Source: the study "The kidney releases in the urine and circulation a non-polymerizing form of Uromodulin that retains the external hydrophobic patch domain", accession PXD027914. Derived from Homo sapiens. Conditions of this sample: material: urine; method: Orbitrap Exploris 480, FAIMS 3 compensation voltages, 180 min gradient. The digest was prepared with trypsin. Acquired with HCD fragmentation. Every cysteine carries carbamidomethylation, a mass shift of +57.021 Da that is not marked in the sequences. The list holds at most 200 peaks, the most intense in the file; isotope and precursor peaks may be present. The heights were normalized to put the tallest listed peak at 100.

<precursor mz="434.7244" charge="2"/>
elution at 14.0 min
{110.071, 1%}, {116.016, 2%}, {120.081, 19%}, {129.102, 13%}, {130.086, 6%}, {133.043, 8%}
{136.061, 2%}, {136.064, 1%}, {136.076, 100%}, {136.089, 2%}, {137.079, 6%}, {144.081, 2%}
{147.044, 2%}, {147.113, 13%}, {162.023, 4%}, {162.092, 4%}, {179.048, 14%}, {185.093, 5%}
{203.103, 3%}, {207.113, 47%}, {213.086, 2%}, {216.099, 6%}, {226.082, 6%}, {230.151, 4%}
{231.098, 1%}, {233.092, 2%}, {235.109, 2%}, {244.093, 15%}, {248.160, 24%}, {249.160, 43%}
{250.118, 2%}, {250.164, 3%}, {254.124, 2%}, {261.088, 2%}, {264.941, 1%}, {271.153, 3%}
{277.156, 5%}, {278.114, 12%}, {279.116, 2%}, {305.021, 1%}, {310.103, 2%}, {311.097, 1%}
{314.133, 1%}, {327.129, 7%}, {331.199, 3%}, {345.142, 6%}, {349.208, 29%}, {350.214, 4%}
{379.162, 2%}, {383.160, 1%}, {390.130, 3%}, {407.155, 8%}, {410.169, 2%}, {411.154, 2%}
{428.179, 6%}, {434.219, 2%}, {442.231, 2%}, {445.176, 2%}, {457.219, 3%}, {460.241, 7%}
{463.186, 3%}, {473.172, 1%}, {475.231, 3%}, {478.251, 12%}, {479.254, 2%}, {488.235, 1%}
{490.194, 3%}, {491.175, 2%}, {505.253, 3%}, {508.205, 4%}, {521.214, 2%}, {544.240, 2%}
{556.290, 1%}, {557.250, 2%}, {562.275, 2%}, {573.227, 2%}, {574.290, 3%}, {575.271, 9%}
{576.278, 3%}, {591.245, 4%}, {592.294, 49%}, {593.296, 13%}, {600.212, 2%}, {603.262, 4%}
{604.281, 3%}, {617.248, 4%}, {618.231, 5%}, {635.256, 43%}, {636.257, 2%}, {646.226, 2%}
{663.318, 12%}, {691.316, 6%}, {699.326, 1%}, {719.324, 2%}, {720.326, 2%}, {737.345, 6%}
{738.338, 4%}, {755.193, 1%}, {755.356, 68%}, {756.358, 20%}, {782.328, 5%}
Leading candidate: IYNETTK
Estimated confidence: very strong
Calculated mass: 867.4338 Da; Precursor mass error: +0.5 ppm; Protein match: Desmoplakin (DSP, P15924); Precursor neutral mass: 867.434 Da; Cleavage: one end was not made by the enzyme; Residues the ladder does not order: none
Ion assignments:
ion	m/z
imm Y	136.076
y6	755.356
y5	592.294
a2	249.160
y3	349.208
y2	248.160
y6 M+1	756.358
NE internal	244.093
y1-H2O	129.102
y1	147.113
y5 M+1	593.296
y4	478.251
YN internal	278.114
y5-NH3	575.271
YNE internal	407.155
NET-H2O internal	327.129
y4-H2O	460.241
NE-H2O internal	226.082
y1-NH3	130.086
NET internal	345.142
y6-H2O	737.345
NE-CO internal	216.099
imm Y M+1	137.079
b2	277.156
TT-H2O internal	185.093
y2-H2O	230.151
y3 M+1	350.214
YNET internal	508.205
a2 M+1	250.164
y5-NH3 M+1	576.278
y3-H2O	331.199
TT internal	203.103
y4 M+1	479.254
ET-H2O internal	213.086
YN-CO internal	250.118
YN internal M+1	279.116
ET internal	231.098